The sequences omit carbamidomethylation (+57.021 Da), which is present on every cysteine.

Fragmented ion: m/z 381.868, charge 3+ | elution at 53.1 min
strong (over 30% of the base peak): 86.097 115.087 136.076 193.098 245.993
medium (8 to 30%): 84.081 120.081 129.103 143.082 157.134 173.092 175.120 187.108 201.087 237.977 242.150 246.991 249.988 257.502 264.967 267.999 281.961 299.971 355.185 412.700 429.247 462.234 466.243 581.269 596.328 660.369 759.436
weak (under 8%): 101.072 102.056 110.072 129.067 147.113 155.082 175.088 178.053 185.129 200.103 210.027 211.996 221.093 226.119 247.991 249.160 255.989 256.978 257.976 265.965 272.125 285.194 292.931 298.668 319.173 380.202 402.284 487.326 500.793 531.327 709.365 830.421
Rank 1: LAEAYGGHGIR - high
Modifications: none
Elemental formula: C50H78N16O15
Theoretical neutral mass: 1142.5833 Da
Intensity explained: 26%
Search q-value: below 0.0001
Measured neutral mass: 1142.582 Da
Fragment ions: 175.12 is y1; 596.33 is y6; 298.67 is y6²⁺; 380.20 is y7²⁺; 185.13 is b2; 157.13 is a2; 272.13 is int. AEA; 86.10 is Imm-L/I; 102.06 is Imm-E; 110.07 is Imm-H; 136.08 is Imm-Y
Probable second peptide in the scan: AAGAIVEEVRK (3+, m/z 381.56): 143.08 is b2; 147.11 is y1; 200.10 is b3; 402.28 is y3; 531.33 is y4; 660.37 is y5; 759.44 is y6

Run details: The enzyme used for digestion was trypsin. Analysis was carried out on Q Exactive.